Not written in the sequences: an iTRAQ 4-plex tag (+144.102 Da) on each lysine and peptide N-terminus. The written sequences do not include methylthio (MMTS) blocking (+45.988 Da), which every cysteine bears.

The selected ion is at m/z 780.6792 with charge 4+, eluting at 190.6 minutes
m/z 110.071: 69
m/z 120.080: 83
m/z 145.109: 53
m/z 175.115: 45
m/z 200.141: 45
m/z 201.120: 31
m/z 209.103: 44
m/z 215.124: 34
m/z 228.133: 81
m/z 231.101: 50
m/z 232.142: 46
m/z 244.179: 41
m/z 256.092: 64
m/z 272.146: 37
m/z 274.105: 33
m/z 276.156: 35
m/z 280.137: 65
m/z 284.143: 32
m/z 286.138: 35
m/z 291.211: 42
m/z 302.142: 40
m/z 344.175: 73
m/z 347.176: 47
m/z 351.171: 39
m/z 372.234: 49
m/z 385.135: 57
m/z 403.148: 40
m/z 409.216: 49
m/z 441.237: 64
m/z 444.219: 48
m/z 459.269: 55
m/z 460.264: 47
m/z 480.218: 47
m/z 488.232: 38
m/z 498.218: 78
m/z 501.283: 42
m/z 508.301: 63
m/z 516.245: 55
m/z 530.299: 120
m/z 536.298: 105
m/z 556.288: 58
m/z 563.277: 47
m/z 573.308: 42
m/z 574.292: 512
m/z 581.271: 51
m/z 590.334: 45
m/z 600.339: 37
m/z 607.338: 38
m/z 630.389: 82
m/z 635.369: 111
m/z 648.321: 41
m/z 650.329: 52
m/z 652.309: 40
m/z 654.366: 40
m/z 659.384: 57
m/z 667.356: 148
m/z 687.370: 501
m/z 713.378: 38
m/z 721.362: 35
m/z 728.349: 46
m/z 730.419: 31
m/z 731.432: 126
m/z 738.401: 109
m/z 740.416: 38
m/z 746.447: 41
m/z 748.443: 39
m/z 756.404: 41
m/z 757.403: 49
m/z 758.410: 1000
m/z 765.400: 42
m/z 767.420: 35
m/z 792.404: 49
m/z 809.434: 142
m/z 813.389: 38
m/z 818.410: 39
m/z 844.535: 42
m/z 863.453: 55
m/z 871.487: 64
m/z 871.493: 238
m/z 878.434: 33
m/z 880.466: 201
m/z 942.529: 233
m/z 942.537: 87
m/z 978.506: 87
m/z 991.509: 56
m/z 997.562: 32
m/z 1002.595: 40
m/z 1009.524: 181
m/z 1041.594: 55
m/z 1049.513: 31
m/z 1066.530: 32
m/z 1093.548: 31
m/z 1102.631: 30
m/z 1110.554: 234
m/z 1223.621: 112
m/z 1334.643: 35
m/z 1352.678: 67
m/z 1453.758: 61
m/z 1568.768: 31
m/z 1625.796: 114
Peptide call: VQSDLAIAVLNILGDTELTEAAAHALNGR (confident, 99%)
Mods: only the fixed ones; Molecular formula: C132[13C]3H227N38[15N]O45; Matched intensity: 61%; Backbone bonds with an ion: 23 of 28; Protein's organism: Acidithiobacillus ferrooxidans; Observed mass: 3118.688 Da; Order not shown by the fragments: L10-L13, A25-N27
Fragment matches:
175.115 → y1
232.142 → y2
530.299 → y5
667.356 → y6
738.401 → y7
809.434 → y8
880.466 → y9
1009.524 → y10
1110.554 → y11
1223.621 → y12
1352.678 → y13
1453.758 → y14
1568.768 → y15
1625.796 → y16
813.389 → y16++
244.179 → b1
372.234 → b2
459.269 → b3
574.292 → b4
687.370 → b5
758.410 → b6
871.493 → b7
942.537 → b8
1041.594 → b9
650.329 → y6-NH3
721.362 → y7-NH3
792.404 → y8-NH3
863.453 → y9-NH3
991.509 → y10-H2O
1093.548 → y11-NH3
556.288 → b4-H2O
740.416 → b6-H2O
659.384 → a5
730.419 → a6
209.103 → internal AH
228.133 → internal LN
280.137 → internal AAH
286.138 → internal LGD
110.071 → imm(H)
145.109 → whole tag

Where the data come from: The sample analysed here came from Acidithiobacillus ferrooxidans ATCC 53993. Conditions of this sample: strain: ATCC 53993; material: cells; itraq mix: control (114), adapted to 100 mM CdSO4 (115), 60 min shock in 75 mM CdSO4 (116). Proteins were digested with trypsin. Tandem mass spectra were obtained on TripleTOF 5600.